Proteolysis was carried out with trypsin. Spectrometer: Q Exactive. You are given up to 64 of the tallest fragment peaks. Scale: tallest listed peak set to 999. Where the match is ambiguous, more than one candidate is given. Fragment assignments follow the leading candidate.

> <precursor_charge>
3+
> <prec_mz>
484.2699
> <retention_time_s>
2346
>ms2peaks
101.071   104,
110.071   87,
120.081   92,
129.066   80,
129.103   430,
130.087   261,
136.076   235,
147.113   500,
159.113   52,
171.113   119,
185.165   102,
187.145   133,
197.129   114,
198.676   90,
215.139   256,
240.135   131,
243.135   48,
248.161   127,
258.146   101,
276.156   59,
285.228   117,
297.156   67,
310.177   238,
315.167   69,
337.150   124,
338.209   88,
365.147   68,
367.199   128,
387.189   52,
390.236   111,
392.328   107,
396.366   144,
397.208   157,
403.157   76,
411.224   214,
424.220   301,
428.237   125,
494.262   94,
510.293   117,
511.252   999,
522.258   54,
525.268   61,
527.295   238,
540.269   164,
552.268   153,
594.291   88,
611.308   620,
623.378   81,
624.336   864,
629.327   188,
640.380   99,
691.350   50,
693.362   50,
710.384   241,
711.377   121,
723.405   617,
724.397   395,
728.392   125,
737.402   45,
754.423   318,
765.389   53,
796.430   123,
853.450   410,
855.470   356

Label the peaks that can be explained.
{"147.113": "y_1", "310.177": "y_2", "367.199": "y_3", "424.220": "y_4", "511.252": "y_5", "624.336": "y_6", "723.405": "y_7", "629.327": "b_6", "315.167": "b_6++", "728.392": "b_7", "129.103": "y_1-H2O", "130.087": "y_1-NH3", "240.135": "b_2-NH3", "120.081": "b_2-H2O++", "297.156": "b_3-NH3", "525.268": "b_5-NH3", "710.384": "b_7-H2O", "101.071": "a_1", "171.113": "int GI", "258.146": "int LSG", "365.147": "int SGGY", "136.076": "immonium Y"}

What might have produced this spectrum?
QKGIDSVVLSGGYK
Chance of being right: 99%

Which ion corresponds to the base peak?
That peak, m/z 511.252, is y_5: the last 5 residues (SGGYK), charge 1+.